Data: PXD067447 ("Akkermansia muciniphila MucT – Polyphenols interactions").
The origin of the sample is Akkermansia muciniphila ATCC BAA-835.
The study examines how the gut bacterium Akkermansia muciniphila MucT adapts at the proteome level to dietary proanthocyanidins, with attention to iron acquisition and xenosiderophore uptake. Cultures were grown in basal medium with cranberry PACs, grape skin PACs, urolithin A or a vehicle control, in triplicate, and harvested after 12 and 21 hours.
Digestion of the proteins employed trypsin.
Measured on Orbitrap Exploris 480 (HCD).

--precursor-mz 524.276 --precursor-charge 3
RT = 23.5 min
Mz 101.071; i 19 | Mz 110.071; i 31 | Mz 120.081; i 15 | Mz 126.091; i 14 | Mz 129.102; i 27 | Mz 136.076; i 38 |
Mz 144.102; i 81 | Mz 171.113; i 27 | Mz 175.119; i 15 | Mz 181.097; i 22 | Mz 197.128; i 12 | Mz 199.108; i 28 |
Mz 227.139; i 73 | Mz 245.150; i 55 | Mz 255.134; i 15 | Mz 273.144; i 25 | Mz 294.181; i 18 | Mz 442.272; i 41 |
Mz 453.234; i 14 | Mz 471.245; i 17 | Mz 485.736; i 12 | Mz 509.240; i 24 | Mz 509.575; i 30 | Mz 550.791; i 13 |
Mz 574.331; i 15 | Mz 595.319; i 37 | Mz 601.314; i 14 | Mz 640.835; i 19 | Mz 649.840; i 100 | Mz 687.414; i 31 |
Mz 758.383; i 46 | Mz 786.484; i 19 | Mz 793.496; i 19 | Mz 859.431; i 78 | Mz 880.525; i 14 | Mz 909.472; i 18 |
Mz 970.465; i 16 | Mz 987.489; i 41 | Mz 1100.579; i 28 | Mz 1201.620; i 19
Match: LDELIQELCPNGVK (about even, 60%) / anything else (about even, 40%)
Peak identities: imm(Q) 101.071 | y1-H2O 129.102 | b4-H2O 453.234 | b4 471.245 | y9-NH3²⁺ 485.736 | y10²⁺ 550.791 | y8 859.431 | y9-NH3 970.465 | y9 987.489 | y10 1100.579